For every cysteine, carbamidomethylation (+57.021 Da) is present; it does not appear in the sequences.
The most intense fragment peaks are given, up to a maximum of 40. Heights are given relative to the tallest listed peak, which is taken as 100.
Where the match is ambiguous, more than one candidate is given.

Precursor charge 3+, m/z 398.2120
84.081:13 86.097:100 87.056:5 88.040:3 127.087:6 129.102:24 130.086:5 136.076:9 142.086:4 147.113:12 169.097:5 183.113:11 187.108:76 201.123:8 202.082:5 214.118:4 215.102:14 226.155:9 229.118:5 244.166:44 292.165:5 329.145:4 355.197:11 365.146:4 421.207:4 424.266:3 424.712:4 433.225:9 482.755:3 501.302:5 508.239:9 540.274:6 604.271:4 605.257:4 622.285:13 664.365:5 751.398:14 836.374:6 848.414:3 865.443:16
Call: LDVNSYKEPK (0.99)
PTMs: none
Molecular formula: C53H85N13O18
Source protein: Reelin (DPMN_004902, A0A9D4RW06)
Location: 624-633
Species: Dreissena polymorpha
Neutral mass: 1191.614 Da
Matched peaks: y1 (147.11), y2 (244.17), y3^2 (187.11), y4 (501.30), y5 (664.37), y6 (751.40), y7 (865.44), y7^2 (433.23), y8^2 (482.76), y9^2 (540.27), b2 (229.12), y1-H2O (129.10), y1-NH3 (130.09), y2-H2O (226.16), y3-H2O (355.20), y7-NH3 (848.41), y7-NH3^2 (424.71), a2 (201.12), int. NS (202.08), int. VN (214.12), int. DV (215.10), int. YK (292.17), int. DVN (329.15), int. NSY (365.15), int. YKE (421.21), int. SYKE (508.24), imm(K-NH3) (84.08), imm(L/I) (86.10), imm(N) (87.06), imm(D) (88.04), imm(Y) (136.08)

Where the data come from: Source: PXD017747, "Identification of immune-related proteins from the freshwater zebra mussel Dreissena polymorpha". In terms of species, the sample is from Dreissena polymorpha. Protein digestion was performed with trypsin. The data come from Q Exactive HF.